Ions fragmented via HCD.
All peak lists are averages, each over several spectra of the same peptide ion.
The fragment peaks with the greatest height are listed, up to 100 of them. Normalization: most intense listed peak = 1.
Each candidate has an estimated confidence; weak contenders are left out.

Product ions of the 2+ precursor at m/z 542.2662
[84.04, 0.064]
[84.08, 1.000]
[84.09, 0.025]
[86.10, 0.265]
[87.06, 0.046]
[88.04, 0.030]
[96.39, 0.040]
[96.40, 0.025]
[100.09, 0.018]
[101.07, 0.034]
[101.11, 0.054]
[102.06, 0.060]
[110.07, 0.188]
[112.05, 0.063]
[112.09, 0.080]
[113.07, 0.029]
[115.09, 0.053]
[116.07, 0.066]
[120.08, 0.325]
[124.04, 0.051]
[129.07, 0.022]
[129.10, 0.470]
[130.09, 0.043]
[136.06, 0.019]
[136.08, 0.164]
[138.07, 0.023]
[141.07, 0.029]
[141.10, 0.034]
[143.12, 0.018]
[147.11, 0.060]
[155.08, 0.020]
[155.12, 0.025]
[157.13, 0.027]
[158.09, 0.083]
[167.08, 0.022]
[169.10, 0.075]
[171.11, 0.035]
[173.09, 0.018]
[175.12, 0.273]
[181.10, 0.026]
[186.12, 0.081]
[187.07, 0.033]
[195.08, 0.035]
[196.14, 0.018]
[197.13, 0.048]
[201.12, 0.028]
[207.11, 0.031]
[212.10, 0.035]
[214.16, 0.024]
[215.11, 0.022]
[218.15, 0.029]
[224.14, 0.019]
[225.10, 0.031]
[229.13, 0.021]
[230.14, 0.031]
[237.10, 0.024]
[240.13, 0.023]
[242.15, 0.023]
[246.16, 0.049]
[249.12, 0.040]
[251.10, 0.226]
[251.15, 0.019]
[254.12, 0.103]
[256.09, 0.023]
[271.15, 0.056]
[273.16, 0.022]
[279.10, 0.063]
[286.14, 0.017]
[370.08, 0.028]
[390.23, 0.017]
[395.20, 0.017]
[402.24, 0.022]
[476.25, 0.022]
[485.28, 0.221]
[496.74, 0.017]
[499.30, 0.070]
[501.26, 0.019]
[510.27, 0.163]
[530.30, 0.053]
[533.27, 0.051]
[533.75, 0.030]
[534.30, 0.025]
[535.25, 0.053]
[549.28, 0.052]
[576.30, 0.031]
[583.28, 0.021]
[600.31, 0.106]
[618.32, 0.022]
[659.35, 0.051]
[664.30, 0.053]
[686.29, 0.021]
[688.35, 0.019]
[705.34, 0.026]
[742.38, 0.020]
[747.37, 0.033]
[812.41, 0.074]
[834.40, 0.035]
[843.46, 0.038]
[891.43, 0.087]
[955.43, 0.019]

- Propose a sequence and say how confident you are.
  KGSFN[Deamidated]GM[Oxidation]VAR (prob. 99%)

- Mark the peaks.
  175.12 y1, 246.16 y2, 549.28 y5, 664.30 y6, 955.43 y9, 186.12 b2, 273.16 b3, 535.25 b5, 158.09 y1-NH3, 229.13 y2-NH3, 485.28 y5-CH4SO, 600.31 y6-CH4SO, 747.37 y7-CH4SO, 834.40 y8-CH4SO, 891.43 y9-CH4SO, 169.10 b2-NH3, 101.11 a1, 510.27 precursor-CH4SO++, 533.27 precursor-H2O++, 533.75 precursor-NH3++, 84.08 Imm-K-NH3, 112.09 Imm-R-NH3, 120.08 Imm-F

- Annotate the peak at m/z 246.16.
  The peak at m/z 246.16 belongs to y2, i.e. the last 2 residues (AR), charge 1+.